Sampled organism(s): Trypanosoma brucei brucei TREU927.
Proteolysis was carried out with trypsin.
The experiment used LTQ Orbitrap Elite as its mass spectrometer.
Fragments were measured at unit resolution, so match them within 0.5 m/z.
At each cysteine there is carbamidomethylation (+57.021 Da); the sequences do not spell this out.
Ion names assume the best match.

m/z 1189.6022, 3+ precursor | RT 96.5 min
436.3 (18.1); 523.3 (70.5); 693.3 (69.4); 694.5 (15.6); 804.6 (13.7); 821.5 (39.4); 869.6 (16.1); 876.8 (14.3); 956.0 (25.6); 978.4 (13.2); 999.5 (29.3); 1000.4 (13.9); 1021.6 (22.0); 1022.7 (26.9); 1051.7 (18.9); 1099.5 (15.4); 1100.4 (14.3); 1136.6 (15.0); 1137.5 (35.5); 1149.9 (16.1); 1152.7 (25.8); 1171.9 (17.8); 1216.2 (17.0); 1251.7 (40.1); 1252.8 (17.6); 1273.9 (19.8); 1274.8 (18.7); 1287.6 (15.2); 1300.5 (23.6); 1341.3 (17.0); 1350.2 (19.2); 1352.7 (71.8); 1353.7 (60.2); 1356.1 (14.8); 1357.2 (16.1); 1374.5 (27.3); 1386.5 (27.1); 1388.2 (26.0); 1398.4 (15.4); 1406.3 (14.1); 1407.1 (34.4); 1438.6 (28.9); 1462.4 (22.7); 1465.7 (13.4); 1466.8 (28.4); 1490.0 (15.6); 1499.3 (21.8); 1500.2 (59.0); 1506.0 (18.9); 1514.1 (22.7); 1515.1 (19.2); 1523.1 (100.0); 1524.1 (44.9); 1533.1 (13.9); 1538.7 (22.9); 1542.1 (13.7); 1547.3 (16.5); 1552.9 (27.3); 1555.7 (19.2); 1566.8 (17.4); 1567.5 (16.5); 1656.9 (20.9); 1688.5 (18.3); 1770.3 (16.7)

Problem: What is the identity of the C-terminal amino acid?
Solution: R, that is, arginine.

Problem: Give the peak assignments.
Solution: 436.3 = y3 +TCR, 523.3 = y4 +S, 693.3 = y6 +GL, 821.5 = y7 +Q, 1021.6 = y9 +SL, 1136.6 = y10 +D, 1251.7 = y11 +D, 1352.7 = y12 +T, 1465.7 = y13 +I, 1552.9 = y14 +S, 956.0 = y18++, 1350.2 = y25++, 1406.3 = y26++ +L, 1499.3 = y28++ +GQ, 1555.7 = y29++ +L, 869.6 = b9, 1542.1 = b15, 1656.9 = b16 +D, 1051.7 = b21++, 1216.2 = b24++ +ITD, 1273.9 = b25++ +D, 1523.1 = b30++, 1566.8 = b31++ +S, 1490.0 = y28-H2O++, 876.8 = b17-H2O++, 1149.9 = b23-H2O++, 1099.5 = y31+++ or b22-H2O++, 694.5 = y6 13C, 1252.8 = y11 13C, 1353.7 = y12 13C

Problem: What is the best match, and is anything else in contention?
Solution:
  DGVDALGQLPVLHLLDLSGTSITDDSLQGLSTCR (0.99)